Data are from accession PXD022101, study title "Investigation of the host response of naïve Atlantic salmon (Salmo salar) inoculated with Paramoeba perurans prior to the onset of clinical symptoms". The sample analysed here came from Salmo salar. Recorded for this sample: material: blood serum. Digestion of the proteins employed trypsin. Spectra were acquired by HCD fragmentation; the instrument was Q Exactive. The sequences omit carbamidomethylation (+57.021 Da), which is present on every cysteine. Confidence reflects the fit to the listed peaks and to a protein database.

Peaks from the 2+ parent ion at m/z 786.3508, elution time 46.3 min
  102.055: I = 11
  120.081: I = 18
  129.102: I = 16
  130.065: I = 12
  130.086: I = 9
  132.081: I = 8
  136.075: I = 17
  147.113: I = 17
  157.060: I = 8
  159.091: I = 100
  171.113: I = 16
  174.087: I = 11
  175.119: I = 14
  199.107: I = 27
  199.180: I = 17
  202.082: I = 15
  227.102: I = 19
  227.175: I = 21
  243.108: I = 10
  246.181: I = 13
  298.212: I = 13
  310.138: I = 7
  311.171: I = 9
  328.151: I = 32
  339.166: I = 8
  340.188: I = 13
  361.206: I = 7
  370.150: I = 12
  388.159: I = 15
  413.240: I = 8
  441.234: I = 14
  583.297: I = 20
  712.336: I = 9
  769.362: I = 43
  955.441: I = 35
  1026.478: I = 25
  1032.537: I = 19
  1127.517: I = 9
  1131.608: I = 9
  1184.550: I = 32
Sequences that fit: {"NSWGTAWGEGGFFR": 0.99}
Modified residues: none
Calculated monoisotopic mass: 1570.6953 Da
Precursor error: -5.3 ppm
Share of listed intensity explained: 51%
Bonds covered: 9 of 13
Protein: Dipeptidyl peptidase 1 (LOC100196094, A0A1S3T2F5)
Protein positions: 421-434
Observed mass: 1570.687 Da
Order not shown by the fragments: N1-S2, G10-F13
Assignments:
102.055 Imm-E
120.081 Imm-F
159.091 Imm-W
174.087 a2+
175.119 y1+
202.082 b2+
370.150 b3-H2O+
388.159 b3+
583.297 y5+
712.336 y6+
769.362 y7+
955.441 y8+
1026.478 y9+
1127.517 y10+
1184.550 y11+
Looks chimeric with: TPELVADSVWIDVK (2+), giving y1+ 147.113, b2+ 199.107, y2+ 246.181, b3+ 328.151, y3+ 361.206, b4+ 441.234, y9+ 1032.537, y10+ 1131.608